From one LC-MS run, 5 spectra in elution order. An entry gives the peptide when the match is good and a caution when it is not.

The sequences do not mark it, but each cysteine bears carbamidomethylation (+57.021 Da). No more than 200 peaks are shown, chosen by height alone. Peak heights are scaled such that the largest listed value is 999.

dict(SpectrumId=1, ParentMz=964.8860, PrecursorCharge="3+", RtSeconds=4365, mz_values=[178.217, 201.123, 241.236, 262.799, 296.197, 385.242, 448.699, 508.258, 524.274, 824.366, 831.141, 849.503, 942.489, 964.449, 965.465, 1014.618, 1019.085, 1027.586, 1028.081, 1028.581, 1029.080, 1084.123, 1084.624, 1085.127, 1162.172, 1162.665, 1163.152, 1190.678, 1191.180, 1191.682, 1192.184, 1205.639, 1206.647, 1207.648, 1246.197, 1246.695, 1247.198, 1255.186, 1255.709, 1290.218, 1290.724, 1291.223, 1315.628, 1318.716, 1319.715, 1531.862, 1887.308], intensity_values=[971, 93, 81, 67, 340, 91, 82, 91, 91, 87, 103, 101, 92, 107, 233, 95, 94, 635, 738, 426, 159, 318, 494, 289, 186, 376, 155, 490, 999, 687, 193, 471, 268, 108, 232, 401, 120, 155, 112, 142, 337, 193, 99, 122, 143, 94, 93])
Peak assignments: 508.258 [y4]; 1205.639 [y9]; 1318.716 [y10 +L]; 1027.586 [y17(2+)]; 1084.123 [y18(2+) +L]; 1162.172 [y20(2+) +GV]; 1190.678 [y21(2+) +G]; 1290.218 [y23(2+) +AQ]; 201.123 [b2 +VT]; 385.242 [b4 +IA]; 1019.085 [y17-NH3(2+)]; 1246.197 [y22-NH3(2+)]; 296.197 [b3-H2O]; 1028.081 [y17(2+)+i]; 1028.581 [y17(2+)+2i]; 1029.080 [y17(2+)+3i]; 1084.624 [y18(2+)+i]; 1085.127 [y18(2+)+2i]; 1162.665 [y20(2+)+i]; 1191.180 [y21(2+)+i]; 1191.682 [y21(2+)+2i]; 1192.184 [y21(2+)+3i]; 1206.647 [y9+i]; 1207.648 [y9+2i]; 1246.695 [y22-NH3(2+)+i]; 1247.198 [y22-NH3(2+)+2i]; 1290.724 [y23(2+)+i]; 1291.223 [y23(2+)+2i]; 1319.715 [y10+i]
Best hit: VTIAQGGVLPNIQAVLLPKK(gg)TESHHK
Match probability: 55%
Could also be: VTIAQGGVLPNIQAVLLPK(gg)KTESHHK (confidence 35%)
These differ only in where the modification sits.

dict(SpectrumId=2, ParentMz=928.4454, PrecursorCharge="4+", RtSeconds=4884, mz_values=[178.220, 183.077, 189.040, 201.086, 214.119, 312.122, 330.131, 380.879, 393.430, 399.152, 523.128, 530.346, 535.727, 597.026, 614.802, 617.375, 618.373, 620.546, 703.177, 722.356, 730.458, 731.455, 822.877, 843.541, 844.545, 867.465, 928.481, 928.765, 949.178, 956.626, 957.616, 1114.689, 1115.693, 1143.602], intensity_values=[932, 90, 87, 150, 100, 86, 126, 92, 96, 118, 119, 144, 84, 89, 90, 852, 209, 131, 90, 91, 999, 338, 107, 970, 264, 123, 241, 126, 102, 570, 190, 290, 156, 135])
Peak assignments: 530.346 [y3 +K(gg)IR]; 617.375 [y4 +S]; 730.458 [y5 +I]; 843.541 [y6 +L]; 956.626 [y7 +L]; 1114.689 [y9 +GT]; 1143.602 [y22(2+)]; 201.086 [b2 +EA]; 330.131 [b3 +E]; 183.077 [b2-H2O]; 312.122 [b3-H2O]; 399.152 [b4-H2O]; 523.128 [int(SCDC)]; 618.373 [y4+i]; 731.455 [y5+i]; 844.545 [y6+i]; 1115.693 [y9+i]
Best hit: EAESCDCLQGFQLTHSLGGGTGSGM(ox)GTLLISK(gg)IR
Match probability: 45%
Could also be: EAESCDCLQGFQLTHSLGGGTGSGM(ox)GTLLLSK(gg)IR (confidence 45%)
I/L variants: identical fragment masses.

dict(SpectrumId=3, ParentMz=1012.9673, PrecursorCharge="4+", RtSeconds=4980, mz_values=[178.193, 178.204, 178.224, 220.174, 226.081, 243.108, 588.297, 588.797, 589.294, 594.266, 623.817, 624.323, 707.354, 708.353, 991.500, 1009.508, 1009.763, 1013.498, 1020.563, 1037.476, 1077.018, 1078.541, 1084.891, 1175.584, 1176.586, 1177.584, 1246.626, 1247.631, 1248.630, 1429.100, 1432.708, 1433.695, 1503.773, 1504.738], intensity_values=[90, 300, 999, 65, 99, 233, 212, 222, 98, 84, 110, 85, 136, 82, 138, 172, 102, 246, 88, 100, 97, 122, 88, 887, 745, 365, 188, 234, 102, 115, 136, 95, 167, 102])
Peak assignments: 594.266 [y5]; 707.354 [y6 +L]; 991.500 [y9 +GNL]; 1078.541 [y10 +S]; 1175.584 [y11 +P]; 588.297 [y11(2+)]; 1246.626 [y12 +A]; 623.817 [y12(2+)]; 1432.708 [y13 +W]; 243.108 [b2 +NQ]; 226.081 [b2-NH3]; 588.797 [y11(2+)+i]; 589.294 [y11(2+)+2i]; 624.323 [y12(2+)+i]; 708.353 [y6+i]; 1176.586 [y11+i]; 1177.584 [y11+2i]; 1247.631 [y12+i]; 1248.630 [y12+2i]
Best hit: NQDDFECVTTLEGHENEVK(gg)SVAWAPSGNLLATCSR
Match probability: 60%
Could also be: -

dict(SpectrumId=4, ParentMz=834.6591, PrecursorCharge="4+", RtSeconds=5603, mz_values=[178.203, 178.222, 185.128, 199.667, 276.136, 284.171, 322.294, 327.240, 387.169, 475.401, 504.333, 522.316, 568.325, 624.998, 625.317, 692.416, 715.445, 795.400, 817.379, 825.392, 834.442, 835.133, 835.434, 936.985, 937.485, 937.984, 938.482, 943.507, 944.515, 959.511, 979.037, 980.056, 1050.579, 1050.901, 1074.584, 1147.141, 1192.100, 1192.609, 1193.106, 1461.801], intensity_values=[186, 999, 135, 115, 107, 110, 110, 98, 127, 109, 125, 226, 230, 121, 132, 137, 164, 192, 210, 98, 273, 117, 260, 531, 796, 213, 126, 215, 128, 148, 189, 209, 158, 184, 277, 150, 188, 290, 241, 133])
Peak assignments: 284.171 [y2 +HK]; 568.325 [y5 +GQV]; 943.507 [y8 +DFI]; 936.985 [y16(2+)]; 624.998 [y16(3+)]; 1192.100 [y21(2+)]; 276.136 [b2 +QF]; 387.169 [b3-NH3]; 937.485 [y16(2+)+i]; 937.984 [y16(2+)+2i]; 938.482 [y16(2+)+3i]; 944.515 [y8+i]; 1192.609 [y21(2+)+i]; 1193.106 [y21(2+)+2i]
Best hit: QFQFTDWPEQGVPK(gg)SGEGFIDFIGQVHK
Match probability: 60%
Could also be: -

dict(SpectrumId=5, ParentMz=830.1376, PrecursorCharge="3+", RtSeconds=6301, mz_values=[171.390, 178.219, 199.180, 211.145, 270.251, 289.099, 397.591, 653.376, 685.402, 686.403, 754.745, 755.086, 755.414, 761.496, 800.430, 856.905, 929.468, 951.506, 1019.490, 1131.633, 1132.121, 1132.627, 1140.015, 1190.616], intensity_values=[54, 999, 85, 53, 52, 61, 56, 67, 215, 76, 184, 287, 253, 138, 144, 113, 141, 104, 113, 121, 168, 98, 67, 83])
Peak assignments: 685.402 [y6]; 800.430 [y7 +D]; 929.468 [y8 +E]; 1131.633 [y19(2+)]; 754.745 [y19(3+)]; 199.180 [a2]; 686.403 [y6+i]; 755.086 [y19(3+)+i]; 755.414 [y19(3+)+2i]
Best hit: LLPPLLQIVCK(gg)GLEDPSQVVR
Match probability: 60%
Could also be: -

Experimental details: Sample: Homo sapiens. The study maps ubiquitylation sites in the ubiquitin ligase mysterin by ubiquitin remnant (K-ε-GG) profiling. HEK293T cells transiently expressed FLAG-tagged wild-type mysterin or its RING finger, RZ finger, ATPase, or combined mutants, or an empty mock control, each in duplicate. Recorded for this sample: strain: HEK293T; material: cells; genotype: mysterin RZ finger mutant (H4509A) overexpression; extract: K-ε-GG ubiquitin remnant peptide enrichment. Digestion: trypsin. The fragmentation method was HCD, and the measurements were made on Orbitrap Fusion Lumos.